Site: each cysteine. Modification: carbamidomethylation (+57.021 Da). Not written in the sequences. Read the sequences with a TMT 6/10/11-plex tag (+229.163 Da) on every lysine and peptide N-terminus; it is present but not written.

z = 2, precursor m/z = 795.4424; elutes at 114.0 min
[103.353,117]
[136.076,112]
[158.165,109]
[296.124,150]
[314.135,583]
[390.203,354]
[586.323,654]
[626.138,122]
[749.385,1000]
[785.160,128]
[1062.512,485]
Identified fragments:
| m/z | ion |
|---|---|
| 390.203 | b1 +C |
| 586.323 | b3 +PV |
| 749.385 | b4 +Y |
| 1062.512 | b7 +PTD |
| 296.124 | internal PTD-H2O |
| 314.135 | internal PTD |
| 136.076 | immonium Y |
Peptide call: CPVYPTDLVIAL
Confidence in the match: 0.80
Other candidates: nothing close

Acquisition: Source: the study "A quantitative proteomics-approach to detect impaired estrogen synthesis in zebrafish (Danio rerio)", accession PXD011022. Sample organism: Danio rerio. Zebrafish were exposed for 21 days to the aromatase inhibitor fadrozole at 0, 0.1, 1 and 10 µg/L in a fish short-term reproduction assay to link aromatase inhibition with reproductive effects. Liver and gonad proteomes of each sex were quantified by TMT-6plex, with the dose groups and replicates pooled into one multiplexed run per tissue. Sample conditions: material: liver; time: 21 days exposure. The peptides result from digestion with trypsin. Note that the instrument was Q Exactive.